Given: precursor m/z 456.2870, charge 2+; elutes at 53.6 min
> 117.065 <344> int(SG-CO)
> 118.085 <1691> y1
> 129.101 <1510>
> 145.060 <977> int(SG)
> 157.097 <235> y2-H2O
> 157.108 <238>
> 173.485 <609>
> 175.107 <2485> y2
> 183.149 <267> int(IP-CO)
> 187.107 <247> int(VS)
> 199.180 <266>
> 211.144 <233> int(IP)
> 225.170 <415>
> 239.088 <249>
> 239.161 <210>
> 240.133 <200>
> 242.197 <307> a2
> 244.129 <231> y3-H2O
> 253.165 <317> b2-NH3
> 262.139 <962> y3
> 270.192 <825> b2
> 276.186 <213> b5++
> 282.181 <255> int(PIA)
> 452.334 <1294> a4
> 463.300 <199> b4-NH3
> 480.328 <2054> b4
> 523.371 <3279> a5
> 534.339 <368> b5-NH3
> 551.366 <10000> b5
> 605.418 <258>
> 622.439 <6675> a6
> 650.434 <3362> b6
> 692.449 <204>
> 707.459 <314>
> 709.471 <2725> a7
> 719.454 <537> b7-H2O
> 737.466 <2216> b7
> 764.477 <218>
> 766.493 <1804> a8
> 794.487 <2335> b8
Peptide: RIPIAVSGV
Confidence: high, 99%
Lower-ranked matches: none found
Modifications: none; Chemical formula: C41H74N12O11; Error: -0.6 ppm; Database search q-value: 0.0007; Measured neutral mass: 910.559 Da; Order not fixed by the main ion series: R1-I2, P3-I4

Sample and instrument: The material is from Homo sapiens. The sample: run type: fraction series; strain: SK-N-MC expressing HLA-A*02:01; material: cells; health: Ewing sarcoma; treatment: untreated; extract: HLA class I peptides (bb7.2 immunoprecipitation); fraction: 9. The analysis was done without digesting the sample with a protease. The mass spectrometer used for acquisition was Orbitrap Fusion.